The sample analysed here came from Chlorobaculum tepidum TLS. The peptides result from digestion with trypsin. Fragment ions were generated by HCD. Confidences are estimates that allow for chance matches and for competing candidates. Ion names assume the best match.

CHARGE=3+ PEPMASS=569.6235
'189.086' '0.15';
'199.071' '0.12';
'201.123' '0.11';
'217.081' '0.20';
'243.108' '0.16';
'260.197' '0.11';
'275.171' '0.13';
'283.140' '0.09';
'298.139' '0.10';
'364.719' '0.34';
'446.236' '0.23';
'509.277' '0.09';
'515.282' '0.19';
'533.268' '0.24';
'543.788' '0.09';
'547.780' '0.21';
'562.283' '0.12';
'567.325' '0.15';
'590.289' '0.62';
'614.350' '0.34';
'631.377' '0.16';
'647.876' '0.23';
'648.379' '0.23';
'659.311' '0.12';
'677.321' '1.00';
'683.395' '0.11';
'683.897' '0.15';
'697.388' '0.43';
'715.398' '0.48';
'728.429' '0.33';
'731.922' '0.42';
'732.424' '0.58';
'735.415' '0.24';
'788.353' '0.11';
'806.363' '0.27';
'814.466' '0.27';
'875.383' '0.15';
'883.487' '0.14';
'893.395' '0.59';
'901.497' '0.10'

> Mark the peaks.
275.171 (y3) | 446.236 (y5) | 533.268 (y6) | 590.289 (y7) | 677.321 (y8) | 806.363 (y9) | 893.395 (y10) | 515.282 (b5) | 614.350 (b6) | 715.398 (b7) | 814.466 (b8) | 901.497 (b9) | 201.123 (y2-NH3) | 659.311 (y8-H2O) | 788.353 (y9-H2O) | 875.383 (y10-H2O) | 697.388 (b7-H2O) | 883.487 (b9-H2O) | 189.086 (internal SE-CO) | 199.071 (internal SE-H2O) | 217.081 (internal SE) | 243.108 (internal NGA)

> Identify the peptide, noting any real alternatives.
KTGIDVTVSESGSGNGAK [very strong, 99%]

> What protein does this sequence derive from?
Phosphate-binding protein (CT0895, Q8KDZ9), residues 50 to 67.

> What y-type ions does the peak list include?
y3, y5, y6, y7, y8, y9 and y10.